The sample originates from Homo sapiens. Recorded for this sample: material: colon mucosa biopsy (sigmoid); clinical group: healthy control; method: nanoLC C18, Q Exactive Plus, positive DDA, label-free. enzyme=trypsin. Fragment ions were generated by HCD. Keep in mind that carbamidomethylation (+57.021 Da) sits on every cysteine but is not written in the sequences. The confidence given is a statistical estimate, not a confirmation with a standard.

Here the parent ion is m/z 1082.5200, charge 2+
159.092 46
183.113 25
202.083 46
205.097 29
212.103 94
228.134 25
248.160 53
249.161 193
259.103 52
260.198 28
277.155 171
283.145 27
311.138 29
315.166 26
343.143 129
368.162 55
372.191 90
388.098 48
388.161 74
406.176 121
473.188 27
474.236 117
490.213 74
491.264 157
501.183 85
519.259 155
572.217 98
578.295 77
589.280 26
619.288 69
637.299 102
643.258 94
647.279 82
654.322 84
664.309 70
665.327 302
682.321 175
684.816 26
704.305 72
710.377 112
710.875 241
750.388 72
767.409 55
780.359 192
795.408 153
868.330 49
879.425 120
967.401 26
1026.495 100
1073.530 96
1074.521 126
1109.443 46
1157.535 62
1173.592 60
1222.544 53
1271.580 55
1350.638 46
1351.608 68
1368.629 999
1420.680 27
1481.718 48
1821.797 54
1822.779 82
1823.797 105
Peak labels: 260.198 (y(2)), 491.264 (y(4)), 578.295 (y(5)), 665.327 (y(6)), 780.359 (y(7)), 879.425 (y(8)), 1026.495 (y(9)), 1157.535 (y(10)), 1271.580 (y(11)), 1368.629 (y(12)), 684.816 (y(12)^2+), 1481.718 (y(13)), 277.155 (b(2)), 682.321 (b(6)), 795.408 (b(7)), 474.236 (y(4)-NH3), 1351.608 (y(12)-NH3), 664.309 (b(6)-H2O), 249.161 (a(2)), 654.322 (a(6)), 767.409 (a(7)), 202.083 (internal SN), 205.097 (internal FG), 212.103 (internal PN), 228.134 (internal NI), 259.103 (internal GSN), 283.145 (internal YF-CO), 311.138 (internal YF), 315.166 (internal SNI), 343.143 (internal PNM), 368.162 (internal YFG), 372.191 (internal GSNI), 406.176 (internal FGSN), 490.213 (internal PNMF), 589.280 (internal PNMFV), 704.305 (internal PNMFVD)
Match: IYFGSNIPNMFVDSSCALK as its M+1 isotope
Confidence: good, 90%
Other contenders: n/a
Modified residues: only the fixed ones
Calculated monoisotopic mass: 2162.0176 Da
Bond coverage: 12 of 18
Source protein: Erlin-1 (ERLIN1, O75477)
Protein's organism: Homo sapiens
Residues whose order the peaks leave open: I1-Y2, F3-N6, C16-A17, L18-K19